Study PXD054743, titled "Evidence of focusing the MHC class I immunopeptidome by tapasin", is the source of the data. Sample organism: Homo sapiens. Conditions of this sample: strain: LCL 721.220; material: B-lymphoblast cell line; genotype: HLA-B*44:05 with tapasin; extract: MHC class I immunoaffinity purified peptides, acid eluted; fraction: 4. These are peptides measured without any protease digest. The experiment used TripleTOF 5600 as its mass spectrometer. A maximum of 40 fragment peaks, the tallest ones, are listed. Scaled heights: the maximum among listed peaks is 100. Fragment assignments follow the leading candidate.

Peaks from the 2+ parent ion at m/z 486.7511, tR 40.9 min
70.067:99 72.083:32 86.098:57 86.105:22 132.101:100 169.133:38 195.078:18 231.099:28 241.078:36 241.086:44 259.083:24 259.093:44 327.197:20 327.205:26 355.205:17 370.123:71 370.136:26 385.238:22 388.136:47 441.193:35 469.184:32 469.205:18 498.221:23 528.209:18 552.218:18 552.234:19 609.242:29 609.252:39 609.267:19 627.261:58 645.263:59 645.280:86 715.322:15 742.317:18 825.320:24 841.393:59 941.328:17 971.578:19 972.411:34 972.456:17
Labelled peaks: 70.067 immonium P, 72.083 immonium V, 86.098 immonium L/I, 132.101 y1, 231.099 a2, 241.078 b2-H2O, 259.093 b2, 370.123 b3-H2O, 385.238 y4, 388.136 b3, 469.184 b4-H2O, 627.261 b6-H2O, 645.280 b6, 742.317 b7, 841.393 b8
Top hit: EEEVTGPVI
Probability correct: 0.99
Mods: none | Calculated mass: 971.4811 Da | Intensity explained: 55% | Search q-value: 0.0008 | Protein match: U5 small nuclear ribonucleoprotein 200 kDa helicase (SNRNP200, O75643) | Position in protein: 2044-2052 | Taxon: Homo sapiens | Neutral mass: 971.488 Da